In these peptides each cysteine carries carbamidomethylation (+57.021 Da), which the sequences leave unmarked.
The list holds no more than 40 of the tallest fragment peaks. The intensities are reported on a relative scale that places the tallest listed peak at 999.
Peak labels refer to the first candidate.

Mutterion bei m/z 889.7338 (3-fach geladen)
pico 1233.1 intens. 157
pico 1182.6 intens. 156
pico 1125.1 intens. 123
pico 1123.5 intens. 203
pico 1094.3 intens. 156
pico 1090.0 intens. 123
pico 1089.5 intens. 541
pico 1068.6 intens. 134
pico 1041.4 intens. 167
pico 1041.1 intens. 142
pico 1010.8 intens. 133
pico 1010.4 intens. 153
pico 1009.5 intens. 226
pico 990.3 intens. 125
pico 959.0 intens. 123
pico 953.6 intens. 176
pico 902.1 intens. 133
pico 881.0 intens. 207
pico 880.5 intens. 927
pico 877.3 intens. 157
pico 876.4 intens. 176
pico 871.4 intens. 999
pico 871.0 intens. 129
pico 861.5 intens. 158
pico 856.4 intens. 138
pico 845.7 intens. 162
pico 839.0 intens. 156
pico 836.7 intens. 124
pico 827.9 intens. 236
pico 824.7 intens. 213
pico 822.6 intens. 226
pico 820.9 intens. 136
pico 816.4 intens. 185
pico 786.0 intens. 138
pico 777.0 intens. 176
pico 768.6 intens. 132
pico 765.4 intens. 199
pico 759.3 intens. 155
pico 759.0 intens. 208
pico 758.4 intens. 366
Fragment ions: 856.4 (y7) | 953.6 (y8 +P) | 1123.5 (y10 +VA) | 959.0 (y17++) | 1009.5 (y18++ +T) | 1089.5 (y19++ +C) | 1125.1 (y20++ +A) | 1182.6 (y21++ +D) | 1233.1 (y22++ +T) | 822.6 (b15++ or y22+++)
Possible sequences:
1) AMTDACTDDFMTIAVAPHQVYGPR: 90%
Modified residues: only the fixed ones
Monoisotopic mass: 2666.1927 Da
Error: -4.9 ppm
Share of listed intensity explained: 24%
Source protein: 3-beta hydroxysteroid dehydrogenase/isomerase domain-containing protein (AB1Y20_007905, A0AB34IUT4)
Location: 179-202
Measured neutral mass: 2666.180 Da
Order taken from the database: A1-M2, D8-A14, V15-A16, H18-R24

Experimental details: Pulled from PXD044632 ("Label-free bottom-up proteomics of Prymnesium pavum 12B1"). The specimen is from Prymnesium parvum. The protein sample was treated with trypsin for digestion. Instrument = Orbitrap Fusion; fragmentation = CID. Fragment tolerance: 0.5 m/z.